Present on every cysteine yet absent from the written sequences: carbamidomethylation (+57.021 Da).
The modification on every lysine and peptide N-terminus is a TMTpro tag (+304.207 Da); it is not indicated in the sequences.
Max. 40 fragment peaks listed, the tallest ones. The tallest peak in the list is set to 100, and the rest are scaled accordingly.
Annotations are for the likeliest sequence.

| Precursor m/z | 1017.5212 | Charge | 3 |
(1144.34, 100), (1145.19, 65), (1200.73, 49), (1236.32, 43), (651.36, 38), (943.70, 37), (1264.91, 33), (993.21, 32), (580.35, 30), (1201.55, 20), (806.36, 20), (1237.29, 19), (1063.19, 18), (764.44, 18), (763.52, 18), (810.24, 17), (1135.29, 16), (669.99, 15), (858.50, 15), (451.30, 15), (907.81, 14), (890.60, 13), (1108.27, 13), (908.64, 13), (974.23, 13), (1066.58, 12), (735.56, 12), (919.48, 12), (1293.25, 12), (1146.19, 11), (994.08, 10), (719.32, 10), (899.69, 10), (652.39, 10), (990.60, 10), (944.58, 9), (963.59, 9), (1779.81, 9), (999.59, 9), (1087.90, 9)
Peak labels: [(451.30, "y1+"), (580.35, "y2+"), (651.36, "y3+"), (652.39, "y3+ M+1"), (764.44, "y4+"), (858.50, "b12++"), (890.60, "y14++"), (907.81, "b13++"), (943.70, "b14++"), (993.21, "b15++"), (1066.58, "y7+"), (1135.29, "b18-H2O++"), (1144.34, "b18++"), (1200.73, "b19++"), (1236.32, "b20++"), (1779.81, "y14+")]
Top candidate: SIPDYDFESDEIVAVCAAIAEK
Assignment confidence: 0.90
Modifications: only the fixed ones
Elemental formula: C123[13C]14H214N26[15N]4O45S
Calculated monoisotopic mass: 3049.5451 Da
Error: -1.1 ppm
Intensity explained: 54%
Taxon: Homo sapiens

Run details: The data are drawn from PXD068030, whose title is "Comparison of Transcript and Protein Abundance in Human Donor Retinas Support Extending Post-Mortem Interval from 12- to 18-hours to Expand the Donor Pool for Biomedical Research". Species of origin: Homo sapiens. Recorded for this sample: material: retina (macular punch inferior to fovea); mixed in multiplex: post-mortem interval 12 h and 18 h, 7 donors; fraction: high pH fraction 24% acetonitrile. Digestion protease: trypsin. The measurements used Orbitrap Eclipse as the mass spectrometer and CID for fragmentation. Fragment masses are of low resolution, good to about 0.5 m/z.